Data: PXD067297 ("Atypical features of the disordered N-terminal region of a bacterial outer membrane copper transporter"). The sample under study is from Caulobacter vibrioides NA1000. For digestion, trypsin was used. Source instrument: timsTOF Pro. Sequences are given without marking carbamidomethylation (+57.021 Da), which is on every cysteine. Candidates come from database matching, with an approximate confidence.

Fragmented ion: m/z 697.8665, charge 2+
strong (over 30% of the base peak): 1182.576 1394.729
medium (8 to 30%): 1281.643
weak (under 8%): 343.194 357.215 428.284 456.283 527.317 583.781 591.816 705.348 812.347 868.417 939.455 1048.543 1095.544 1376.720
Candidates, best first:
1) IVSGVAYSRDEAK (99%)
Modifications: none | Elemental formula: C60H99N17O21 | Intensity explained: 95% | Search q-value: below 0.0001 | Protein: Aspartokinase (CCNA_00886, A0A0H3C6R1) | Residues: 260-272 | Taxon: Caulobacter vibrioides | Stretches of unproven order: S8-D10, E11-K13
Peaks accounted for: {"b4": 357.22, "a5": 428.28, "b5": 456.28, "b6": 527.32, "y6": 705.35, "y7": 868.42, "y8": 939.46, "b10": 1048.54, "y10": 1095.54, "y11": 1182.58, "y12": 1281.64, "prec": 1394.73}